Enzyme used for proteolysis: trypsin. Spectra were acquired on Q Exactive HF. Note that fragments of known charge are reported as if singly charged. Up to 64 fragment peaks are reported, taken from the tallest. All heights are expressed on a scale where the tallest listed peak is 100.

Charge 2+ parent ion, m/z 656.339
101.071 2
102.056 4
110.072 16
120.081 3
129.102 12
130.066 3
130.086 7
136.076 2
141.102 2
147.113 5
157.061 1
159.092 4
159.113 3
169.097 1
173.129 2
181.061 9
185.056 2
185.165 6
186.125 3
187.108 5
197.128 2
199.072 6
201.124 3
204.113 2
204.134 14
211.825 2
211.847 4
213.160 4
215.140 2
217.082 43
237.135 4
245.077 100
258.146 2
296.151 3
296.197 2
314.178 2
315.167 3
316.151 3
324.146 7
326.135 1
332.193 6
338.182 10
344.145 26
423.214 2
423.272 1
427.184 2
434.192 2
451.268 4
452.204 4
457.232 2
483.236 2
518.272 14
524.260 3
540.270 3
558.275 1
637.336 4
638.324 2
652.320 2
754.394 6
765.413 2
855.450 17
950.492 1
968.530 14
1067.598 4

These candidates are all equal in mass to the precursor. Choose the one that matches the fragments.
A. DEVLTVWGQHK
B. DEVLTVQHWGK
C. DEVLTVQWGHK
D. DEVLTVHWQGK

Candidate D. Matched ions (b and y): 9 for A, 10 for B, 9 for C and 12 for D.

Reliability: confident, 99%
Interpreted peaks: y1 +K (147.11); y2 +G (204.13); y3 +Q (332.19); y4 +W (518.27); y6 +VH (754.39); y7 +T (855.45); y8 +L (968.53); y9 +V (1067.60); b2 +DE (245.08); b3 +V (344.15); b4 +L (457.23); b5 +T (558.28); y1-H2O (129.10); y1-NH3 (130.09); y2-H2O (186.13); y2-NH3 (187.11); y3-NH3 (315.17); b3-H2O (326.14); b5-H2O (540.27); a2 (217.08); a3 (316.15); TV-CO internal (173.13); VL-CO internal (185.17); LT-H2O internal (197.13); TV internal (201.12); VL internal (213.16); LT internal (215.14); VH internal (237.14); HW-CO internal (296.15); HW internal (324.15); TVH internal (338.18); VHW internal (423.21); LTVH internal (451.27); HWQ internal (452.20); TVHW internal (524.26); imm. Q (101.07); imm. E (102.06); imm. H (110.07); imm. W (159.09)